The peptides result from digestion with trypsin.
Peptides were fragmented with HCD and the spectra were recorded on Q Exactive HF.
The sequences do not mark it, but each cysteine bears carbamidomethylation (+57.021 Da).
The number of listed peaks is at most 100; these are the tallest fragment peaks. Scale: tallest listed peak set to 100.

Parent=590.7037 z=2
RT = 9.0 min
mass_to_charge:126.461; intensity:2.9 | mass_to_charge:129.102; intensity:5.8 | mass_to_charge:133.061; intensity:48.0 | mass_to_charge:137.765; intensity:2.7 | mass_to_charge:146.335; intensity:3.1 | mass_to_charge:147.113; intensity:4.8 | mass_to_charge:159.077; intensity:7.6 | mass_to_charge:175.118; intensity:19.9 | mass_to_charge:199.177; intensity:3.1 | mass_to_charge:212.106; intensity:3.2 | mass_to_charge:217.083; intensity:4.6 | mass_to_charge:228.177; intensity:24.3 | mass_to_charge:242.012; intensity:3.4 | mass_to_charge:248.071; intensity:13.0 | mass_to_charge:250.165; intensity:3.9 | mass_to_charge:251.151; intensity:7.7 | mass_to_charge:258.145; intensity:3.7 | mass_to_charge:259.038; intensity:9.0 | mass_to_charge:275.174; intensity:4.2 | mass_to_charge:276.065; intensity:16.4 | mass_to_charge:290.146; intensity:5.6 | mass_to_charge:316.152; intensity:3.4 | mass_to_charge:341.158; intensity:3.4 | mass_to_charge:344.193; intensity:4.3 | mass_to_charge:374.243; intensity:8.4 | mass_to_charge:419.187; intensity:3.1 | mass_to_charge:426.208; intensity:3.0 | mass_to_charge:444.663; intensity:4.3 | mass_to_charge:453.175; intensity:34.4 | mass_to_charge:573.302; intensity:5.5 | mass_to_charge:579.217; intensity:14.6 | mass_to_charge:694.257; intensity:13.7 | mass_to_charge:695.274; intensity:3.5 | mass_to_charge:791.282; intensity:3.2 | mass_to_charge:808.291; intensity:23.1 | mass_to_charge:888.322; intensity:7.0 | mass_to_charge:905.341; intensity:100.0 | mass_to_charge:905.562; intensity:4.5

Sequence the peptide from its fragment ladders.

Neutral precursor mass: 1179.393 Da, from m/z 590.7037 at charge 2+.

y ladder as read from the C-terminus, with water plus a proton (19.018) as the base:
y1 175.118: +156.100 = R
y2 290.146: +115.028 = D
y3 419.187: +129.041 = E
y4 579.217: +160.030 = C(+57.02)
y5 694.257: +115.040 = D
y6 808.291: +114.034 = N
y7 905.341: +97.050 = P
The gap from the last y ion to the whole peptide (MH+) is 275.06, which corresponds to a gap, perhaps C(+57.02) + D

These singly charged ions give only part of the sequence: <gap 275.06>PNDCEDR.

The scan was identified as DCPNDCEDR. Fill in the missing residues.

275.06 = DC(+57.02) (calculated 275.058)
Total: 1179.392 Da calculated, 1179.393 Da from the precursor.

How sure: near certain
Ions assigned: 905.341 y7 | 453.175 y7++ | 808.291 y6 | 175.118 y1 | 276.065 b2 | 579.217 y4 | 694.257 y5 | 248.071 a2 | 888.322 y7-NH3 | 290.146 y2 | 444.663 y7-NH3++ | 419.187 y3